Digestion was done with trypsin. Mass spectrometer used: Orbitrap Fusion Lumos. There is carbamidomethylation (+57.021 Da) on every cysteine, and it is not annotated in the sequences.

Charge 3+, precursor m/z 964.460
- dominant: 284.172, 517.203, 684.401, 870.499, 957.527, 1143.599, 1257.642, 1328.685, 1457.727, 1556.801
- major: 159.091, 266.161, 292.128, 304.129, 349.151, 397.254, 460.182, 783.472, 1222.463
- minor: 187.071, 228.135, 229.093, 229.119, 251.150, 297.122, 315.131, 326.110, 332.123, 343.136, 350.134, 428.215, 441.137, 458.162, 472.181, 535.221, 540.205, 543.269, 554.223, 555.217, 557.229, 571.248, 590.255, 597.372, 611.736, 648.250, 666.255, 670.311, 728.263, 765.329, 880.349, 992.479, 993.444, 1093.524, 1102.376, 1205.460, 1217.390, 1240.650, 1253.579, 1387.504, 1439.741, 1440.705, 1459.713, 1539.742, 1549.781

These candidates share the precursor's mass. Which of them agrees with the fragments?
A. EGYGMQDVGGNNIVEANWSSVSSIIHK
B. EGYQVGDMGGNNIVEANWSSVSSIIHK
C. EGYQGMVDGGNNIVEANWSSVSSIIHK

The answer is C, EGYQGMVDGGNNIVEANWSSVSSIIHK. For the b and y ions, the match counts are 17 for A, 16 for B and 19 for C.

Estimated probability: 0.99
Identified fragments:
159.091	imm(W)
187.071	b2+
228.135	NI internal
229.093	NN internal
229.119	VE internal
251.150	IH internal
266.161	y2-H2O+
284.172	y2+
292.128	YQ internal
315.131	EAN internal
332.123	b3-H2O+
343.136	GGNN internal
349.151	GYQ internal
350.134	b3+
397.254	y3+
460.182	b4-H2O+
517.203	b5-H2O+
535.221	b5+
597.372	y5+
648.250	b6-H2O+
666.255	b6+
684.401	y6+
765.329	b7+
783.472	y7+
870.499	y8+
880.349	b8+
957.527	y9+
1143.599	y10+
1205.460	b12-NH3+
1222.463	b12+
1240.650	y11-NH3+
1257.642	y11+
1328.685	y12+
1439.741	y13-H2O+
1440.705	y13-NH3+
1457.727	y13+
1556.801	y14+